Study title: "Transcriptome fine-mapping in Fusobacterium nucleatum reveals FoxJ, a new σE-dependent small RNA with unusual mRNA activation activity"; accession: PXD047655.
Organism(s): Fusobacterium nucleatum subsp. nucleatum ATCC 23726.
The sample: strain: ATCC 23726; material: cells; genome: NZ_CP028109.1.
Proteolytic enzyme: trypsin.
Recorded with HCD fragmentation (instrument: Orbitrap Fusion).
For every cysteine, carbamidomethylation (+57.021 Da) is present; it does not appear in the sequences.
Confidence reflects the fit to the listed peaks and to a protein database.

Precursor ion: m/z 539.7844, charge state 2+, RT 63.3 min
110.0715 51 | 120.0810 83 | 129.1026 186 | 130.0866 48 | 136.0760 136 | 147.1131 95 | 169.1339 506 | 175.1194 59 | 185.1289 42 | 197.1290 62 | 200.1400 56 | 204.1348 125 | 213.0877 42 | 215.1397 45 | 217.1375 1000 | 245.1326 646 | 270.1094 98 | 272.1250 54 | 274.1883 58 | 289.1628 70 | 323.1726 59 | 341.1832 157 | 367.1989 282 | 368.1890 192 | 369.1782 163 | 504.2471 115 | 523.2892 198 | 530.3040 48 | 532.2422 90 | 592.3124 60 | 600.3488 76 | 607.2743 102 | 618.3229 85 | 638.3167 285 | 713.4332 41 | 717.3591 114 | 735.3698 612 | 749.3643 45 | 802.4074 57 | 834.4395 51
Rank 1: IMVPN[+0.9840]GVYGK (99%)
Formula: C49H79N11O14S | Theoretical neutral mass: 1077.5529 Da | Mass error: +1.3 ppm | Cleavages seen: 7 of 9 | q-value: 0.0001
Peaks accounted for:
217.1375,a2
245.1326,b2
735.3698,y7
169.1339,internal VP-CO
638.3167,y6
367.1989,y3
523.2892,y5
368.1890,y7^2
129.1026,y1-H2O
369.1782,internal VPN[+0.9840]G
136.0760,immonium Y
204.1348,y2
270.1094,internal PN[+0.9840]G
147.1131,y1
532.2422,internal PN[+0.9840]GVY
197.1290,internal VP
272.1250,internal N[+0.9840]GV
834.4395,y8
130.0866,y1-NH3
213.0877,internal PN[+0.9840]